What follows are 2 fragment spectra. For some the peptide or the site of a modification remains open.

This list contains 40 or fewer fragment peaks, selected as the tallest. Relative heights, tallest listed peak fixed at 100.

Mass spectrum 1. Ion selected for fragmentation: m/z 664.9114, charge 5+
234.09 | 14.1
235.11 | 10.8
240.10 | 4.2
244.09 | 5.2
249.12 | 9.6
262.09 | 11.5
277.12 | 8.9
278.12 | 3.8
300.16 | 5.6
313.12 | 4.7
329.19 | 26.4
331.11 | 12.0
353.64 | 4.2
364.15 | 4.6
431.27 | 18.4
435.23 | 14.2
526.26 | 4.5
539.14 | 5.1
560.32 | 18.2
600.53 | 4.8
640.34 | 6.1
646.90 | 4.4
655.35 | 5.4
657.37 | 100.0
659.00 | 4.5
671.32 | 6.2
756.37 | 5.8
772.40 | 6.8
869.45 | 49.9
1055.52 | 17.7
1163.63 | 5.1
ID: SSC[Propionamide]SFETC[Propionamide]PRPTEKQEAELGEPDPEQKR
Confidence in the match: low
Peak labels:
234.09 → int SC[Propionamide]-CO
235.11 → int SF
249.12 → int FE-CO
262.09 → int SC[Propionamide]
277.12 → int FE
300.16 → int ELG
329.19 → y5++
331.11 → b3-H2O+
364.15 → int SFE
431.27 → y3+
435.23 → y7++
560.32 → y4+
640.34 → y5-NH3+
657.37 → y5+
772.40 → y6+
869.45 → y7+
1055.52 → y9+

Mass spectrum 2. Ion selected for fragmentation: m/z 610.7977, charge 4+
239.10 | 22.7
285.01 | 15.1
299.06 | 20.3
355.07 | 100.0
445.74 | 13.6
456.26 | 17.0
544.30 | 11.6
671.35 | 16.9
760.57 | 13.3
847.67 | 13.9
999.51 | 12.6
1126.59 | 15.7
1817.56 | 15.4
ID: HKFQSQADQDQQASGLQSPPSR
Confidence in the match: low
Peak labels:
456.26 → y4+
671.35 → y6+
999.51 → y10+

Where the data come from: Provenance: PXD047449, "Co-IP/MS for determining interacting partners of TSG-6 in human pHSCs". The sample is from Homo sapiens. Experimental condition: material: primary hepatic stellate cells; treatment: vehicle (PBS); time: 2 h; extract: anti-His tag co-immunoprecipitation. The proteins were cleaved with trypsin. The instrument in this experiment was Orbitrap Fusion; ions were fragmented by HCD.